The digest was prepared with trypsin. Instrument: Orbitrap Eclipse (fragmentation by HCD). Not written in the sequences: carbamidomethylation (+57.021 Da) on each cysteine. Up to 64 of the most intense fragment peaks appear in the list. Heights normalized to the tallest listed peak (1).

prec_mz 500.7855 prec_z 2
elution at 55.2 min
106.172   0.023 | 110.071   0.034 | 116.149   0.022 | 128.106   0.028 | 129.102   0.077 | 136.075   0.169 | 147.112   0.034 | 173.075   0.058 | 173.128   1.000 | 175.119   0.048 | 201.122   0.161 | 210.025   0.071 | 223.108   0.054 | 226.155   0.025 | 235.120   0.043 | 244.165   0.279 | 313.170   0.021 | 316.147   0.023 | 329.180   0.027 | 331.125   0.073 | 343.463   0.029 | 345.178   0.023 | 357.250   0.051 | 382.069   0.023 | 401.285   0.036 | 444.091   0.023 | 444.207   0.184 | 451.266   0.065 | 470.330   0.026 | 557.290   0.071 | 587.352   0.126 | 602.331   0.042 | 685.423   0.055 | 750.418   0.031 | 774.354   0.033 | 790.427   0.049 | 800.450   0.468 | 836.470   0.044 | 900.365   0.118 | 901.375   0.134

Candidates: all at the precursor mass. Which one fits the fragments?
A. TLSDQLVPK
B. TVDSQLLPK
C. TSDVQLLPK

The answer is B, TVDSQLLPK. b and y ions matched in the spectrum: 2 for A, 8 for B and 4 for C.

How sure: 0.99
Assigned peaks:
173.128	a2
800.450	y7
244.165	y2
444.207	internal-DSQL
201.122	b2
129.102	y1-H2O
331.125	internal-DSQ
685.423	y6
357.250	y3
147.112	y1
329.180	internal-SQL
470.330	y4
226.155	y2-H2O
316.147	b3